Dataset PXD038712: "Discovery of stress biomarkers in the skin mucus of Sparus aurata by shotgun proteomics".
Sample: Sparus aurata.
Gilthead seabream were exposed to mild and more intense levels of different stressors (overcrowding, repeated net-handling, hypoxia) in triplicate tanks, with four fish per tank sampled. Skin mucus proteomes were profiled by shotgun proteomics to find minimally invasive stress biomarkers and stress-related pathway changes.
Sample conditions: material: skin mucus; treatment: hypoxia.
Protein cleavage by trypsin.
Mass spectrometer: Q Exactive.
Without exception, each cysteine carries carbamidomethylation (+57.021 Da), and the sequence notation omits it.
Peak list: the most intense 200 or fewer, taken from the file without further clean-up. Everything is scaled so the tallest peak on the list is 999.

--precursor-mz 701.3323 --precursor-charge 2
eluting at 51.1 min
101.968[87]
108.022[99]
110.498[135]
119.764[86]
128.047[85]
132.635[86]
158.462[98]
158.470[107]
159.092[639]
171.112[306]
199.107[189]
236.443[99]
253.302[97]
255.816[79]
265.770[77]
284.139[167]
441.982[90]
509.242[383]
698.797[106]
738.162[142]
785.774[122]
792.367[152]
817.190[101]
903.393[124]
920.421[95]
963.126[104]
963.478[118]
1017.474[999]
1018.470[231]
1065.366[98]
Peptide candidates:
  TPWPQGTECVAR (fairly high)
Precursor error: -0.5 ppm | Explained intensity: 62% | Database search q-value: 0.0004 | Precursor neutral mass: 1400.650 Da
Ions assigned: {"159.09": "Imm-W", "171.11": "a2", "199.11": "b2", "284.14": "PW internal", "509.24": "y9²⁺", "792.37": "y7", "903.39": "y8-NH3", "920.42": "y8", "1017.47": "y9", "1018.47": "y9 isotope"}